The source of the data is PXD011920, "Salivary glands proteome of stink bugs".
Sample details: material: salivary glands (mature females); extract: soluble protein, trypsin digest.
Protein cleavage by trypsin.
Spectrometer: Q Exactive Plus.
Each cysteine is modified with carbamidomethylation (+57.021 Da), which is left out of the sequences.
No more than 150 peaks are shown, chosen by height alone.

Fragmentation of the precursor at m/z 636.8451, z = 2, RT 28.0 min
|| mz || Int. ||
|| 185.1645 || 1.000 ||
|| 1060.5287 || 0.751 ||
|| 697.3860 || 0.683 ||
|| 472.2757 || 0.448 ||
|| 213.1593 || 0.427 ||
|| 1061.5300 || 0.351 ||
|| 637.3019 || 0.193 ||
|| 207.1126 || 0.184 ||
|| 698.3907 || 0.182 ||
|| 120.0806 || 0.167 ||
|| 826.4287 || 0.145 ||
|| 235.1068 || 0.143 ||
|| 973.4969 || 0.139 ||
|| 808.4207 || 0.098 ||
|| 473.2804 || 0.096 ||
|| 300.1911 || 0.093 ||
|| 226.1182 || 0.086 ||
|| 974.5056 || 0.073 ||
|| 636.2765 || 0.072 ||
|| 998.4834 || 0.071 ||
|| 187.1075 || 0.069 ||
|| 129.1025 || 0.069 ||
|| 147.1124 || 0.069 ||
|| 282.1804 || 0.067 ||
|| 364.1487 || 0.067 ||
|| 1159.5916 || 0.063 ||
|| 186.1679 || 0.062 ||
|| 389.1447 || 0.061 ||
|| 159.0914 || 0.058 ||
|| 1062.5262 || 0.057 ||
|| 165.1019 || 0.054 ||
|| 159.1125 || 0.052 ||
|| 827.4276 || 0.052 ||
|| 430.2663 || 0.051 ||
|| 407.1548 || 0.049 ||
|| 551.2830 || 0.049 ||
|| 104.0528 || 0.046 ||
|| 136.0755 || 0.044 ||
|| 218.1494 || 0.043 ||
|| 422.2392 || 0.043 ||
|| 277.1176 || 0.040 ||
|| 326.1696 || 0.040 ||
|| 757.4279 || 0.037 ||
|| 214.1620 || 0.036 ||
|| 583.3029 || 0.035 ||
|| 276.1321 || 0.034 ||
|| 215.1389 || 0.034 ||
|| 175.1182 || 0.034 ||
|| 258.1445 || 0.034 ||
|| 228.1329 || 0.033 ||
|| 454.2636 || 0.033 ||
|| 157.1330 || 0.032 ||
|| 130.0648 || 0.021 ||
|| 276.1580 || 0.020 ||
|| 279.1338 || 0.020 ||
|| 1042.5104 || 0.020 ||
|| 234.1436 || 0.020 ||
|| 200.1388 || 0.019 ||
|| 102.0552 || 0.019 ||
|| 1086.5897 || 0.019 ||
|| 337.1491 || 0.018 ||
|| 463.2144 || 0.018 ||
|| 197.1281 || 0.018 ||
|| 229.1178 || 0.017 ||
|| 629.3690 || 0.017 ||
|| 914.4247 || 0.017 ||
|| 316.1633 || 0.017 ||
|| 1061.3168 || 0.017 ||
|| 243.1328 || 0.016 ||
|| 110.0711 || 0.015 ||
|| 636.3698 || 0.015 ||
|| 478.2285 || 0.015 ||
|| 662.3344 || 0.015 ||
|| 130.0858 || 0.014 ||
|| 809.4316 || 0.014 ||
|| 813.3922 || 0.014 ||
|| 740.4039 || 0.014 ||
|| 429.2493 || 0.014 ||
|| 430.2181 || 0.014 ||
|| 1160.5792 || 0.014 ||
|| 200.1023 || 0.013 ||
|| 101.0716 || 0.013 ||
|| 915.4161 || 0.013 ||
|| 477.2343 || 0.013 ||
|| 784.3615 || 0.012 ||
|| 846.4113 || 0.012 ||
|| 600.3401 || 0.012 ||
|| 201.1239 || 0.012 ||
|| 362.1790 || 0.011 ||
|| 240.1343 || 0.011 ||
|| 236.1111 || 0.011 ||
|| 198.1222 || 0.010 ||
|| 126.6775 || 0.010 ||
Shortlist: unassigned